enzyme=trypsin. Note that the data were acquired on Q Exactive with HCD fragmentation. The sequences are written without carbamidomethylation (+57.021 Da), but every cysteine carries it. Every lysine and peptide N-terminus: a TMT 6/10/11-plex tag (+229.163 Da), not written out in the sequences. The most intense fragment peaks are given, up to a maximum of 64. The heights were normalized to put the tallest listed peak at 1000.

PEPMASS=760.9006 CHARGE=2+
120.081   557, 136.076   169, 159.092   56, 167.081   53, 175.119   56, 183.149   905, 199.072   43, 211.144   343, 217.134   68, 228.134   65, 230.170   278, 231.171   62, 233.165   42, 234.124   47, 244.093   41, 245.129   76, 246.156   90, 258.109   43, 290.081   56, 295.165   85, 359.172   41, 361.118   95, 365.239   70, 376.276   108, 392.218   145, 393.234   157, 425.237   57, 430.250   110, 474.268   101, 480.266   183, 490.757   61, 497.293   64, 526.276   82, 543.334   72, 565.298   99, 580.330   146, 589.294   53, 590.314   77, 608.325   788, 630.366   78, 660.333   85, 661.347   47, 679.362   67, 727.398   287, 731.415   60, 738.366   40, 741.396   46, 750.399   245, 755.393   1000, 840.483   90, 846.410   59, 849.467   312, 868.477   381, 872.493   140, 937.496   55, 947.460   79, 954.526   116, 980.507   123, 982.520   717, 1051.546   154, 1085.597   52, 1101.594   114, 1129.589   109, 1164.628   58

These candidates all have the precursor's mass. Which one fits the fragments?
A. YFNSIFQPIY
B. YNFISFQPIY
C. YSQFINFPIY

Answer C: YSQFINFPIY.

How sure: 99%
Labelled peaks: b4 755.393 | PI-CO internal 183.149 | b3 608.325 | b6 982.520 | F immonium 120.081 | b5 868.477 | PI internal 211.144 | a4 727.398 | intact tag 230.170 | b2 480.266 | Y immonium 136.076 | b1 393.234 | a3 580.330 | y3 392.218 | a6 954.526 | a7 1101.594 | b7 1129.589 | a5 840.483 | y2 295.165 | b3-H2O 590.314 | FP internal 245.129 | a1 365.239 | FP-CO internal 217.134 | IN internal 228.134 | NFP internal 359.172 | b4-NH3 738.366